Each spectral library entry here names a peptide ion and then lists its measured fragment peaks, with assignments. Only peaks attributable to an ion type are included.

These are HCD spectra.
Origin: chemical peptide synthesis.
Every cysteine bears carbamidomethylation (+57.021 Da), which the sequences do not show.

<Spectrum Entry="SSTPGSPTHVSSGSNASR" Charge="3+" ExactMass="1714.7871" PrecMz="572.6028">
<masses>765.348 720.843 864.420 501.243 110.071 678.315 258.108 643.812 591.285 577.275 600.296 634.803 672.316 175.118 1001.466 663.310 242.113 330.657 147.075 199.108 1102.532 175.070 155.081 660.314 157.060 185.092 186.086 1199.582 711.845 157.096</masses>
<heights>100 49 40 25 21 21 21 20 18 18 18 17 17 16 15 15 11 9 8 8 8 8 8 7 7 7 7 6 6 6</heights>
<ann>"y8+" "y15++" "y9+" "y10++" "immonium H" "y7+" "b3-H2O+" "y13++" "y6+" "internal PGSPTH" "y12++" "y13-H2O++" "y14++" "y1+" "y10+" "y14-H2O++" "internal PGS" "y7-H2O++" "a2+" "internal TP" "y11+" "b2+" "internal PG" "y7-H2O+" "b2-H2O+" "internal SP" "internal NA" "y12+" "y15-H2O++" "internal SP-CO"</ann>
</Spectrum>
Certainty: 99%

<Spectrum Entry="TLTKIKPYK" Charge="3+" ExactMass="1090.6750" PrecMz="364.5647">
<masses>439.279 187.144 129.102 495.821 407.229 648.408 358.562 215.139 147.113 230.150 388.755 535.323 430.273 343.234 486.816 130.086 471.328 136.076 204.118 776.503 212.139 310.176 389.220 261.123 242.186 233.129 197.129 517.310 380.245</masses>
<heights>100 85 41 33 31 26 18 13 12 12 12 10 9 7 7 6 6 5 4 4 4 4 3 3 3 3 3 3 2</heights>
<ann>"y7++" "a2+" "y1-H2O+" "y8++" "y3+" "y5+" "precursor-H2O+++" "b2+" "y1+" "internal TK" "y6++" "y4+" "y7-H2O++" "b6++" "y8-H2O++" "y1-NH3+" "internal TKIK" "immonium Y" "y3++" "y6+" "internal TK-H2O" "y2+" "y3-H2O+" "internal PY" "internal KI" "internal PY-CO" "b2-H2O+" "y4-H2O+" "y6-NH3++"</ann>
</Spectrum>
Certainty: 99%

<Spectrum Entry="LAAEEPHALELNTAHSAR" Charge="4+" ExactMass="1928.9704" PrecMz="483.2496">
<masses>470.247 157.133 235.119 541.284 185.128 333.188 756.375 642.331 110.071 201.087 235.627 173.092 660.343 143.081 1182.623 209.104 115.087 869.458 1111.584 440.565 708.870 472.916 548.283 175.119 998.502 207.124 306.155 591.816 272.124 236.126 259.092 435.233 739.349 271.146 651.833 556.296 246.156 453.221 321.669 419.240 748.363 651.338 215.139 314.173 241.081 378.690 243.133 451.229 330.129 181.109</masses>
<heights>100 90 72 57 54 50 46 46 42 38 38 31 29 29 26 25 23 23 23 22 22 22 21 20 18 16 15 15 14 13 12 12 10 9 9 9 9 9 8 8 8 7 7 7 7 7 7 7 7 7</heights>
<ann>"y4+" "a2+" "internal PH" "y5+" "b2+" "y3+" "y7+" "y6+" "immonium H" "internal AE" "y4++" "internal TA" "y12++" "internal AA" "y11+" "internal HA" "internal AA-CO" "y8+" "y10+" "y12+++" "y13++" "y13+++" "internal PHALE" "y1+" "y9+" "internal PH-CO" "internal PHA" "y11++" "internal AAE" "y4++ isotope" "internal EE" "y8++" "y7-NH3+" "y5++" "y12-NH3++" "y10++" "y2+" "y4-NH3+" "y6++" "internal PHAL" "b7+" "y12-H2O++" "internal LE-CO" "internal ALE" "internal EE-H2O" "y7++" "internal LE" "internal HALE" "internal AEE" "internal HA-CO"</ann>
</Spectrum>
Certainty: 99%

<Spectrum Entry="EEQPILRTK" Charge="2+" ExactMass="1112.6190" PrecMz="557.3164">
<masses>548.312 727.483 419.762 369.141 419.269 387.151 241.082 428.274 517.346 364.245 404.262 259.093 855.542 492.796 258.109 231.098 630.430 248.161 483.791 579.278 709.474 147.113 866.474 129.102</masses>
<heights>100 54 17 12 11 9 9 7 6 6 5 5 5 4 3 3 2 2 1 1 1 1 1 1</heights>
<ann>"precursor-H2O++" "y6+" "y7-NH3++" "b3-H2O+" "y7-H2O++" "b3+" "b2-H2O+" "y7++" "y4+" "y6++" "y3+" "b2+" "y7+" "y8++" "internal EQ" "a2+" "y5+" "y2+" "y8-H2O++" "b5-H2O+" "y6-H2O+" "y1+" "b7+" "y1-H2O+"</ann>
</Spectrum>
Certainty: 99%

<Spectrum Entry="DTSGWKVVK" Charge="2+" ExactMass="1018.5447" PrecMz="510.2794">
<masses>501.275 803.478 402.242 452.766 189.087 147.113 217.082 716.446 873.447 774.379 286.103 129.102 246.181 130.086 473.345 659.424 547.214 199.071 393.236 345.249 519.219 443.760 675.311 343.124 855.434 756.369 361.137 358.726 785.468 529.207 845.453 331.141 228.171 304.114 159.092 459.232 387.696 327.240 315.182</masses>
<heights>100 80 79 68 49 45 39 36 35 26 20 19 16 12 11 11 9 9 9 9 7 6 5 5 4 4 3 3 2 2 2 2 2 2 2 2 1 1 1</heights>
<ann>"precursor-H2O++" "y7+" "y7++" "y8++" "a2+" "y1+" "b2+" "y6+" "b8+" "b7+" "b3-H2O+" "y1-H2O+" "y2+" "y1-NH3+" "y4+" "y5+" "b5+" "b2-H2O+" "y7-H2O++" "y3+" "a5+" "y8-H2O++" "b6+" "b4-H2O+" "b8-H2O+" "b7-H2O+" "b4+" "y6++" "y7-H2O+" "b5-H2O+" "a8+" "internal SGW" "y2-H2O+" "b3+" "immonium W" "internal SGWK" "b7++" "y3-H2O+" "internal WK"</ann>
</Spectrum>
Certainty: 99%